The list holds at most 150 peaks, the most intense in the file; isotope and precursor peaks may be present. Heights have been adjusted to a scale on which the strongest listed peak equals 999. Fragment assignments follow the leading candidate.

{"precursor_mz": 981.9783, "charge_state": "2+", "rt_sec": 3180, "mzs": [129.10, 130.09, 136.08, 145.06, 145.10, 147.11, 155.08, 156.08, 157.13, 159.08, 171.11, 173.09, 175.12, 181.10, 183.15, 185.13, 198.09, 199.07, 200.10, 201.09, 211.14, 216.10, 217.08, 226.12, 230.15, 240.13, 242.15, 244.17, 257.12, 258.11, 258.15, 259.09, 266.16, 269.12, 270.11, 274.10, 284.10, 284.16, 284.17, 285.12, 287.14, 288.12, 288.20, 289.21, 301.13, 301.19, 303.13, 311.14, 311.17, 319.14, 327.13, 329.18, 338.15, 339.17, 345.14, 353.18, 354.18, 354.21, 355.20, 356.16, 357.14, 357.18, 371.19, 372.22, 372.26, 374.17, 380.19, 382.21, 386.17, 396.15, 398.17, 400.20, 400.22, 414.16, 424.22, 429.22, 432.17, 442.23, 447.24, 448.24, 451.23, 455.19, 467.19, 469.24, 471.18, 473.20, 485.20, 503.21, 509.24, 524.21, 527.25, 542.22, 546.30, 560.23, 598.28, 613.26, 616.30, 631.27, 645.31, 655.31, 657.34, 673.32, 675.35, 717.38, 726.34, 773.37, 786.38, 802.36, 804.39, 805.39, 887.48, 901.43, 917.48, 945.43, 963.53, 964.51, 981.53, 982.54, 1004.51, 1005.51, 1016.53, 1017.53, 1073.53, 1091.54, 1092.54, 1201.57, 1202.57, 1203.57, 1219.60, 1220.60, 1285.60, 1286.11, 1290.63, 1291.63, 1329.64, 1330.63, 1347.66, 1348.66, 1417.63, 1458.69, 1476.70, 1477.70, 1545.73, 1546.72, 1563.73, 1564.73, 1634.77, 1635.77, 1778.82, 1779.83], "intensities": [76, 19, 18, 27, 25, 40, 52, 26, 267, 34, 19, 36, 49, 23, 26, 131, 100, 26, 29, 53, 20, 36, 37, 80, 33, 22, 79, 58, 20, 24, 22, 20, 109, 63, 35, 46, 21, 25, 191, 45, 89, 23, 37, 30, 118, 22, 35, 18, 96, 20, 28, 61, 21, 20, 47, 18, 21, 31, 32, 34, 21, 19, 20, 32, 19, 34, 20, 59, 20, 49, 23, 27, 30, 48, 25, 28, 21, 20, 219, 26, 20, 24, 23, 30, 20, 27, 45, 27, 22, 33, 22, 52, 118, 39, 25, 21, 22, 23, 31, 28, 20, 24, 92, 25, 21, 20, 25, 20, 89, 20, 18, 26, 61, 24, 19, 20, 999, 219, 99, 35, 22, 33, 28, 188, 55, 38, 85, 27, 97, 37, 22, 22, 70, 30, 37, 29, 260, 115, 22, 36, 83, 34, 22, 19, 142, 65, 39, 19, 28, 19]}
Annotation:
| m/z | ion |
|---|---|
| 157.13 | a2 |
| 1347.66 | y12 |
| 447.24 | y3 |
| 284.17 | y2 |
| 1091.54 | y9 |
| 1563.73 | y14 |
| 185.13 | b2 |
| 546.30 | y4 |
| 301.13 | internal YH |
| 1348.66 | y12 M+1 |
| 266.16 | y2-H2O |
| 198.09 | internal QS-H2O |
| 1004.51 | y8 |
| 1219.60 | y10 |
| 311.17 | b4-H2O |
| 675.35 | y5 |
| 287.14 | internal AQS |
| 804.39 | y6 |
| 1202.57 | y10-NH3 |
| 1476.70 | y13 |
| 242.15 | b3 |
| 129.10 | y1-H2O |
| 1290.63 | y11 |
| 1564.73 | y14 M+1 |
| 269.12 | internal AQS-H2O |
| 329.18 | b4 |
| 917.48 | y7 |
| 382.21 | b5-H2O |
| 1092.54 | y9 M+1 |
| 345.14 | internal ASEG |
| 274.10 | internal SEG |
| 285.12 | internal QSS-H2O |
| 147.11 | y1 |
| 1634.77 | y15 |
| 1220.60 | y10 M+1 |
| 217.08 | internal SE |
| 1329.64 | y12-H2O |
| 1458.69 | y13-H2O |
| 216.10 | internal QS |
| 303.13 | internal QSS |
| 270.11 | internal ASE-H2O |
| 1005.51 | y8 M+1 |
| 1477.70 | y13 M+1 |
| 374.17 | internal AQSS |
| 159.08 | internal SA |
| 372.22 | a5 |
| 469.24 | b6-H2O |
| 400.22 | b5 |
| 1291.63 | y11 M+1 |
| 200.10 | internal AQ |
| 429.22 | y3-H2O |
| 655.31 | b8-H2O |
| 1778.82 | y17 |
| 1073.53 | y9-H2O |
| 145.06 | internal GS |
| 400.20 | internal VYH |
| 1203.57 | y10-NH3 M+1 |
| 448.24 | y3 M+1 |
| 199.07 | internal SE-H2O |
| 786.38 | y6-H2O |
| 598.28 | b7-H2O |
| 258.11 | internal EGA |
| 673.32 | b8 |
| 288.12 | internal ASE |
| 240.13 | internal IGS-H2O |
| 301.19 | a4 |
| 1545.73 | y14-H2O |
| 258.15 | internal IGS |
| 616.30 | b7 |
| 726.34 | b9-H2O |
| 805.39 | y6 M+1 |
| 386.17 | internal EGAQ |
| 657.34 | y5-H2O |
| 259.09 | internal Q[Deamidated]E |
| 773.37 | y14-H2O 2+ |
| 257.12 | internal GAQ |
| 1546.72 | y14-H2O M+1 |
| 1635.77 | y15 M+1 |
| 1779.83 | y17 M+1 |
| 130.09 | y1-NH3 |
| 171.11 | internal IG |
| 136.08 | immonium Y |
Candidate peptides:
* AIGSASEGAQSSLQ[Deamidated]EVYHK	very strong, 99%
Modifications: deamidation on Q14
Formula: C83H131N23O32
Precursor mass error: +4.6 ppm
Bond coverage: 17 of 18
Order not shown by the fragments: A1-I2

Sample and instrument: Sampled organism(s): Homo sapiens. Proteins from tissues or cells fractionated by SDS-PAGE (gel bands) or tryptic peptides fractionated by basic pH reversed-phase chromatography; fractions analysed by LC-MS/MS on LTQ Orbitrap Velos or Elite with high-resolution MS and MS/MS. Experimental condition: clinical group: histologically normal; time: fetal; material: brain; extract: basic reversed-phase peptide fractionation; method: basic reversed-phase fractionation, LTQ Orbitrap Elite; fraction: 16. The proteins had been digested by trypsin. Tandem mass spectra were obtained by HCD.